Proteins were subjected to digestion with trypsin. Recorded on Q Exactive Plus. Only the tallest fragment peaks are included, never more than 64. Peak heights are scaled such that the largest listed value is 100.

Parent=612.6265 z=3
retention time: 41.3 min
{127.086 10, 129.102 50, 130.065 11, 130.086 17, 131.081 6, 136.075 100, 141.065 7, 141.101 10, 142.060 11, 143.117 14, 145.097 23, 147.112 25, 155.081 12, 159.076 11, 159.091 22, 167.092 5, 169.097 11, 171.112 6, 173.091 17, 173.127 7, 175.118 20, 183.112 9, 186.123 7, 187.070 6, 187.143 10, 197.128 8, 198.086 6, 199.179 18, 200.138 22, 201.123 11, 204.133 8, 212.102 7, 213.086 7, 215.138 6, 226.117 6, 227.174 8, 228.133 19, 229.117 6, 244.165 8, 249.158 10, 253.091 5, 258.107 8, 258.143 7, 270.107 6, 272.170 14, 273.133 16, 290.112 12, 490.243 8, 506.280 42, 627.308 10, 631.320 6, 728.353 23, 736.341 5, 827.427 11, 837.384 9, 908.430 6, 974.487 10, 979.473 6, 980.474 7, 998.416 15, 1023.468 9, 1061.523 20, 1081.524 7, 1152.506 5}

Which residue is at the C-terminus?
Lysine, i.e. K.

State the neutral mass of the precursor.
From (m/z − 1.00728) × 3 we get 1834.858 Da.

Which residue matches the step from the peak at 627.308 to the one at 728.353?
The gap equals 101.045 and corresponds to threonine (T), which has a residue mass of 101.048.

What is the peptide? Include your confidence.
ATGTEDSLSFVTHDVEK
Assignment confidence: near certain, 99%

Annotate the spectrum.
y1-H2O+: 129.10
y1+: 147.11
a2+: 145.10
y6+: 728.35
y9+: 1061.52
y1-NH3+: 130.09
b2+: 173.09
b2-H2O+: 155.08
y7+: 827.43
y5+: 627.31
y8+: 974.49
y4+: 490.24
y2-H2O+: 258.14
b3-H2O+: 212.10
y11++: 631.32

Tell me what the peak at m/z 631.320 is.
Identity of m/z 631.320: y11++ - the last 11 residues (SLSFVTHDVEK), charge 2+.